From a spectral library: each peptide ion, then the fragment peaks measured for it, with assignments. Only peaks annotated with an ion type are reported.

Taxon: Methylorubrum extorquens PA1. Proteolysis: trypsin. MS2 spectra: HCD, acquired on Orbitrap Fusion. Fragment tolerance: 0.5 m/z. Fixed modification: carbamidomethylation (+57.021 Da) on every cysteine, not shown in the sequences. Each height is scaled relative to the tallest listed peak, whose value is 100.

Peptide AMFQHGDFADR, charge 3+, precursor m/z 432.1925
110.2 16 imm(H)
120.1 57 imm(F)
175.1 89 y1+
203.1 10 b2+
290.1 7 y2+
361.2 11 y3+
409.3 100 y7++
473.1 7 y8++
508.3 27 y4+
509.2 11 y4+ isotope
547.0 31 y9++
612.5 8 y10++
623.3 14 y5+
680.3 63 y6+
681.4 12 y6+ isotope
817.4 53 y7+
818.5 19 y7+ isotope
Confidence in the match: 99%